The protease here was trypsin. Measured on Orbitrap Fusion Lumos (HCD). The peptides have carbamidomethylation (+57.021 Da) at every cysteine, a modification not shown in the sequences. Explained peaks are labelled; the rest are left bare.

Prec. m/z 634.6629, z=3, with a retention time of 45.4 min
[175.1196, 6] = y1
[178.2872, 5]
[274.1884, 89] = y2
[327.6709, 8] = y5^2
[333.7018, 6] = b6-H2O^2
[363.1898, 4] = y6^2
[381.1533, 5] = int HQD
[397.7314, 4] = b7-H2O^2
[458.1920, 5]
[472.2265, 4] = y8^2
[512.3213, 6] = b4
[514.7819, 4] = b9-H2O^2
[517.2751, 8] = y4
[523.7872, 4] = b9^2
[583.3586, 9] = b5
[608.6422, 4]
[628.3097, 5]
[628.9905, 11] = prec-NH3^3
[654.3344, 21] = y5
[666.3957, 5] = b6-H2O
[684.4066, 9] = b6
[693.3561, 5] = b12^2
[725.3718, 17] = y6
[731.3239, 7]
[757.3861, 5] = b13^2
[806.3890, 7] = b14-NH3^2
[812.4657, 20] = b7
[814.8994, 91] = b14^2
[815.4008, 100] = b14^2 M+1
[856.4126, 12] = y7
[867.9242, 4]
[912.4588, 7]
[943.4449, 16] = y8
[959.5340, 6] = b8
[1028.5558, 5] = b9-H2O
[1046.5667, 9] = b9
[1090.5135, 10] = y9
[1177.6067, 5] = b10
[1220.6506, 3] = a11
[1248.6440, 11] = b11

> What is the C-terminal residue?
Arginine (R).

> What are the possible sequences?
1) RLIEATQFSMAHQDVR: very high

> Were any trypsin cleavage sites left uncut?
The count is 1, after R1.